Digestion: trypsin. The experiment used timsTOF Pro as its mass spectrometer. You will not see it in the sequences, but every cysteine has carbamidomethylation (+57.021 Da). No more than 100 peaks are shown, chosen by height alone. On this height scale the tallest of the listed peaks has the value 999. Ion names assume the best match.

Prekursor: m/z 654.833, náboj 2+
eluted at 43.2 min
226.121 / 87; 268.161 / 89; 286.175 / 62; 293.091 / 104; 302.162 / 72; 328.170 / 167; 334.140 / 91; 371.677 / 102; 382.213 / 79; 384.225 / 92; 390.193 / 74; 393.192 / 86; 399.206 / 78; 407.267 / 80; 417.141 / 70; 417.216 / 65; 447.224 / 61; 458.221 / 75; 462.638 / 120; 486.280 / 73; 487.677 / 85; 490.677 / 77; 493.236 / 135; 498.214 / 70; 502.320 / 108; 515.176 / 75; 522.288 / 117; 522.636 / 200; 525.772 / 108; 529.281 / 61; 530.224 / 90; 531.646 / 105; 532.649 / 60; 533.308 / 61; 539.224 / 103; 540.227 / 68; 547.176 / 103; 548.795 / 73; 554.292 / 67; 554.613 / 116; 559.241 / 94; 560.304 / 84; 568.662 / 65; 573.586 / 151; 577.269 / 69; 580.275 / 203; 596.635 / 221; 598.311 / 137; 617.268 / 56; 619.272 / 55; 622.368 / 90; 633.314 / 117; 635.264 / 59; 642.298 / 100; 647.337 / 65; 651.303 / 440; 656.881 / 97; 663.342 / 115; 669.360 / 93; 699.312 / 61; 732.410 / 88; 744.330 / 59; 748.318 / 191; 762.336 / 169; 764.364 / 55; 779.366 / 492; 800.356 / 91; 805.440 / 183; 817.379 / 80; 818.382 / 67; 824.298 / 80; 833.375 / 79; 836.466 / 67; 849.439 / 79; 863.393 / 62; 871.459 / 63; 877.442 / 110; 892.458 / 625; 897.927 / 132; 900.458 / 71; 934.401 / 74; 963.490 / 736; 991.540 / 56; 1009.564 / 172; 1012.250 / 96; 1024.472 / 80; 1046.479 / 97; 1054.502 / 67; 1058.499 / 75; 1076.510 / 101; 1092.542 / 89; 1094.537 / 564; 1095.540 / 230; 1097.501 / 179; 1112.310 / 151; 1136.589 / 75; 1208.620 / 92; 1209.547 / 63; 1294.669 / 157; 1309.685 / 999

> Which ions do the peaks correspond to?
328.170 b3-H2O+, 384.225 internal ALQA, 390.193 y7++, 399.206 b4-H2O+, 417.216 b4+, 493.236 y4+, 580.275 y5+, 633.314 y6-H2O+, 651.303 y6+, 762.336 y7-NH3+, 779.366 y7+, 892.458 y8+, 900.458 b9-NH3+, 963.490 y9+, 1076.510 y10-H2O+, 1094.537 y10+, 1095.540 y10+ isotope

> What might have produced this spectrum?
1. TLMALQASTMNK | firm, 99%

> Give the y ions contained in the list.
y4, y5, y6, y7, y8, y9 and y10.